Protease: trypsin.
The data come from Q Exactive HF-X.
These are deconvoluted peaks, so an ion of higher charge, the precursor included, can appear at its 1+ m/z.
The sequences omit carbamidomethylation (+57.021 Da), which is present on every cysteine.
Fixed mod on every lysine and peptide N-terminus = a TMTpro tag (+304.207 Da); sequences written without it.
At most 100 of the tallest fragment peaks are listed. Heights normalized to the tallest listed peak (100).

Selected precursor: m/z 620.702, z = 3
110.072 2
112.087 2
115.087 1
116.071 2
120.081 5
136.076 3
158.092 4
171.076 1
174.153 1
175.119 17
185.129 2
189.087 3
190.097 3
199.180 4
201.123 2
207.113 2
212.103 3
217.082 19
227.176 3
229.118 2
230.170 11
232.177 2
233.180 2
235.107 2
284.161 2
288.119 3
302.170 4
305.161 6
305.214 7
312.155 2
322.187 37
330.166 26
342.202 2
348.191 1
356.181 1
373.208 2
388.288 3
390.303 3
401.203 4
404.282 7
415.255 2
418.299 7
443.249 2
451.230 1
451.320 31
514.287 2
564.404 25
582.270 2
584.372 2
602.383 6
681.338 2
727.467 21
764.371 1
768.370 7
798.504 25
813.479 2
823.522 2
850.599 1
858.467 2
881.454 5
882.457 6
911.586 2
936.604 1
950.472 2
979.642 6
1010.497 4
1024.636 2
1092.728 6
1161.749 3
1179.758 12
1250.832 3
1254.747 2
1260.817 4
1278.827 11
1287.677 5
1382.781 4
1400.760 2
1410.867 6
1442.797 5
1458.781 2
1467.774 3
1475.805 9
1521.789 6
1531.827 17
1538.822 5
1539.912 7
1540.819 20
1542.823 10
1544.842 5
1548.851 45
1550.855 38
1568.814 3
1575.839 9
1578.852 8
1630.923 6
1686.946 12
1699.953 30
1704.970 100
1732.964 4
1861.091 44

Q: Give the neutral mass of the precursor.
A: 1859.084 Da, where the mass equals 3 times (m/z − 1.00728).

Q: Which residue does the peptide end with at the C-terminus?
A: It is arginine (R).

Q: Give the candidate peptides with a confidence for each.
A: LKELSVMEFR - 99%

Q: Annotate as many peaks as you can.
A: 322.187 = y(2)+, 175.119 = y(1)+, 1179.758 = b(5)+, 1278.827 = b(6)+, 305.214 = tag ion, 768.370 = y(6)+, 418.299 = b(1)+, 979.642 = b(3)+, 1092.728 = b(4)+, 305.161 = y(2)-NH3+, 120.081 = imm(F), 1442.797 = y(9)+, 881.454 = y(7)+, 158.092 = y(1)-NH3+, 1010.497 = y(8)+, 1260.817 = b(6)-H2O+, 1161.749 = b(5)-H2O+, 1250.832 = a(6)+, 390.303 = a(1)+, 112.087 = imm(R-NH3), 681.338 = y(5)+, 582.270 = y(4)+, 850.599 = b(2)+, 451.230 = y(3)+

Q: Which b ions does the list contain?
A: b1, b2, b3, b4, b5 and b6.